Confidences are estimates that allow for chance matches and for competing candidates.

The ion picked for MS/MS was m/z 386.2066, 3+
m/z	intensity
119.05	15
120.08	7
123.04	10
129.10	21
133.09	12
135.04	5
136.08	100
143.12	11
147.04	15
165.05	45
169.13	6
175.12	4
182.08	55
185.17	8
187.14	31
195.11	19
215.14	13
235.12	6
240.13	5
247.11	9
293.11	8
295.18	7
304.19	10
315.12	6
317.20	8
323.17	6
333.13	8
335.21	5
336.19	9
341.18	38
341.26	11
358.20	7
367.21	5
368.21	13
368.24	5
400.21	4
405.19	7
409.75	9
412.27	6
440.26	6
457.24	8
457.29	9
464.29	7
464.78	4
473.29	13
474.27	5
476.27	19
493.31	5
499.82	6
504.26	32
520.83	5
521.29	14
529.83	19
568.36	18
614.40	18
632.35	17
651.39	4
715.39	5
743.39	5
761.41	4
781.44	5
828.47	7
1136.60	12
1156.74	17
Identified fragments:
182.08: y1+ +Y
405.19: b3+ +RTM(+15.99)
504.26: b4+ +V
632.35: b5+ +K
367.21: b6++ +T
293.11: y2-H2O+
440.26: b4-CH4SO+
568.36: b5-CH4SO+
715.39: b6-H2O+
358.20: b6-H2O++
828.47: b7-H2O+
476.27: a4+
136.08: imm(Y)
Proposed sequence: RTM(+15.99)VKTLEY
ID confidence: 0.99
Monoisotopic mass: 1155.5958 Da
Matched intensity: 34%
Bond coverage: 5 of 8
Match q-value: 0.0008
Species: Homo sapiens
Observed mass: 1155.598 Da
Residues whose order the peaks leave open: R1-M3, L7-E8

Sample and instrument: The biological material was derived from Homo sapiens. Digestion protocol: none (no protease). The instrument used was Orbitrap Ascend.